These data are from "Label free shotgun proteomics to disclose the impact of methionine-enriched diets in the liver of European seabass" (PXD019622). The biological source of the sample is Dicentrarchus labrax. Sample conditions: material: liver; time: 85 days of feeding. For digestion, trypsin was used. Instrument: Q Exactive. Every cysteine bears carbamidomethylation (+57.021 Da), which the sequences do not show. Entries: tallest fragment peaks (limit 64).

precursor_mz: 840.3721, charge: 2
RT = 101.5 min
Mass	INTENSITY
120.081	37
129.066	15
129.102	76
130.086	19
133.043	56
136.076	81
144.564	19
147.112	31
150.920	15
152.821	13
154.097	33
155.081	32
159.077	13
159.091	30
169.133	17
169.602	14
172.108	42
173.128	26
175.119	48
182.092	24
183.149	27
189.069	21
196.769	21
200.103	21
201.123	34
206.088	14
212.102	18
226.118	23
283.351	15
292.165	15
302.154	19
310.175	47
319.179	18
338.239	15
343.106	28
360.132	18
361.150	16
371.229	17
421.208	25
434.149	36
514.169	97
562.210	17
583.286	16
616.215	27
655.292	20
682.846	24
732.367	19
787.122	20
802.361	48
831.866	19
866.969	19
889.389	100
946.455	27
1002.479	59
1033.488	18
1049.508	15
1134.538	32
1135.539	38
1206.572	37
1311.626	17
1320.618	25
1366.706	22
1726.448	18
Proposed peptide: QACNGFLSFTDEYK - high, 99%
Modifications: only the fixed ones; Elemental formula: C74H106N18O25S; Error: -0.0 ppm; Matched intensity: 54%; Bond coverage: 9 of 13; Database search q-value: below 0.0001; Organism: Dicentrarchus labrax; Order not shown by the fragments: Q1-A2, G5-F6, T10-E12
Assigned peaks: immonium F = 120.081 | y1-H2O = 129.102 | y1-NH3 = 130.086 | immonium C(cam) = 133.043 | immonium Y = 136.076 | y1 = 147.112 | a2 = 172.108 | int LS-CO = 173.128 | b2-H2O = 182.092 | b2 = 200.103 | int LS = 201.123 | y2-H2O = 292.165 | y2 = 310.175 | b3-NH3 = 343.106 | b3 = 360.132 | y3-H2O = 421.208 | b5-NH3 = 514.169 | y5 = 655.292 | y6 = 802.361 | prec-NH3²⁺ = 831.866 | y7 = 889.389 | y8 = 1002.479 | y10 = 1206.572 | y11 = 1320.618